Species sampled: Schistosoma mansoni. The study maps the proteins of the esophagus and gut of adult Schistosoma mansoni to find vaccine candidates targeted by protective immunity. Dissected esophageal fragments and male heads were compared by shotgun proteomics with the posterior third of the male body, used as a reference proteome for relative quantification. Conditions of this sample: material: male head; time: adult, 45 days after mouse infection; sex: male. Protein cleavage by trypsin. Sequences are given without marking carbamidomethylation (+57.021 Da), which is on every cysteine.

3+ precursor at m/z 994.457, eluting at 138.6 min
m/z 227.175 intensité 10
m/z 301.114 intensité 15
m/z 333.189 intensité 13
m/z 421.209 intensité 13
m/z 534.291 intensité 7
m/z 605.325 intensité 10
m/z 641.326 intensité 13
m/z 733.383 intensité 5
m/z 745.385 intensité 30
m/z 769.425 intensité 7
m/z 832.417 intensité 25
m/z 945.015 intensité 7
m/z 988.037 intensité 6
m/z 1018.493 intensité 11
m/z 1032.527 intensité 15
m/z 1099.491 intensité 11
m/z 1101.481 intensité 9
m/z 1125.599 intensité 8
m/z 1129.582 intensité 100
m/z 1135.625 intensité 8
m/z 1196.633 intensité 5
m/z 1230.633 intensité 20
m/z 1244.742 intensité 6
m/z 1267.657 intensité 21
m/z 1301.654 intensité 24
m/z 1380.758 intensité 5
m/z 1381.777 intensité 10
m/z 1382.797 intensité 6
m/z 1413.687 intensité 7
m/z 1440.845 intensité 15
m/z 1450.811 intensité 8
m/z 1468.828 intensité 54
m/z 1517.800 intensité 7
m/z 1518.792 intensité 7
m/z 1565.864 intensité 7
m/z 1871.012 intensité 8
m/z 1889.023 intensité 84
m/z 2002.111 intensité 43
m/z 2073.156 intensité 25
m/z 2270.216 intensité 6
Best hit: NADMSEEMQEDAIHIAAGAIDKHDLEK
Estimated probability: 0.90
PTMs: none
Elemental formula: C123H197N35O47S2
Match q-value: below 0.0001
Order not shown by the fragments: N1-D3, M4-I13, G18-D21, H23-K27
Ion assignments:
641.326  y5
769.425  y6
1125.599  y10
1196.633  y11
1267.657  y12
1380.758  y13
1517.800  y14
301.114  b3
1518.792  y14 13C